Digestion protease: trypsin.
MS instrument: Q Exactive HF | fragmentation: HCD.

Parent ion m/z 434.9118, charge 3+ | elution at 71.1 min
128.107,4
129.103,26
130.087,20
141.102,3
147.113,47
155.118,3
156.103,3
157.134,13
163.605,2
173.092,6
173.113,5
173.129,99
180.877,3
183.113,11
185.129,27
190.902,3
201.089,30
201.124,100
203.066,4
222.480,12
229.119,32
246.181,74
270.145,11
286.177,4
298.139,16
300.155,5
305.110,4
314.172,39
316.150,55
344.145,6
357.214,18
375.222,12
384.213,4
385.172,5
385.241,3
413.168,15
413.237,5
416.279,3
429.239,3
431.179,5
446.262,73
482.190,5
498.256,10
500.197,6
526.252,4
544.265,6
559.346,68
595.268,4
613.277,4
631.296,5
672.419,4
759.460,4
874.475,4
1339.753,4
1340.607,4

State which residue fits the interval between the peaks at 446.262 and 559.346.
The interval measures 113.084 and matches leucine or isoleucine (L/I), residue mass 113.084.

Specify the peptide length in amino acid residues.
Residue count: 12.

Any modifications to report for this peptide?
Negative.

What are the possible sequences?
SLDLDSIIAEVK [very strong, 99%]

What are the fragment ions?
147.113: y1+ | 246.181: y2+ | 375.222: y3+ | 446.262: y4+ | 559.346: y5+ | 759.460: y7+ | 201.124: b2+ | 316.150: b3+ | 429.239: b4+ | 544.265: b5+ | 631.296: b6+ | 129.103: y1-H2O+ | 130.087: y1-NH3+ | 357.214: y3-H2O+ | 183.113: b2-H2O+ | 298.139: b3-H2O+ | 526.252: b5-H2O+ | 613.277: b6-H2O+ | 173.129: a2+ | 157.134: int(IA-CO) | 173.092: int(AE-CO) | 185.129: int(IA) | 201.089: int(AE) | 203.066: int(DS) | 229.119: int(LD) | 300.155: int(AEV) | 314.172: int(IAE) | 344.145: int(DLD) | 413.237: int(IAEV) | 431.179: int(DLDS)

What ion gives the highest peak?
Assignment for m/z 201.124: b2+, i.e. the first 2 residues (SL), charge 1+.